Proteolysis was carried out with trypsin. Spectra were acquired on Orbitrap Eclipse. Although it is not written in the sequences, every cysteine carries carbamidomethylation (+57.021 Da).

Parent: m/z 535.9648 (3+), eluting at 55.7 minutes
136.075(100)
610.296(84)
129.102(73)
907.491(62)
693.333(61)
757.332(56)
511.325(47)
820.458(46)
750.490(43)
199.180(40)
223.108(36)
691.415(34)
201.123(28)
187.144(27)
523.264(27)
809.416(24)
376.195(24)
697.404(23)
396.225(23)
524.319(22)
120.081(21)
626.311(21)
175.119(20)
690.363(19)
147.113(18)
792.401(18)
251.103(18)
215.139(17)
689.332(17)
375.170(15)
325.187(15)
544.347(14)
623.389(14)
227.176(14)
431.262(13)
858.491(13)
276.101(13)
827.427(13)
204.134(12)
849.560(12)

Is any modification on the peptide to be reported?
Yes, list oxidation on M10.

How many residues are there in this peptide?
Peptide length = 15 residues.

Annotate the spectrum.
{"y(1)": 175.12, "y(3)": 376.20, "y(4)": 523.26, "y(5)": 610.30, "y(6)": 757.33, "y(12)^2+": 626.31, "y(13)^2+": 690.36, "b(2)": 227.18, "b(8)": 750.49, "b(9)": 849.56, "y(6)-CH4SO": 693.33, "y(7)-CH4SO": 792.40, "a(2)": 199.18, "int PGGL": 325.19, "int PGGLA": 396.23, "imm. F": 120.08}

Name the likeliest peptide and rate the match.
ILKPGGLAVM(ox)SFSNR (prob. 99%)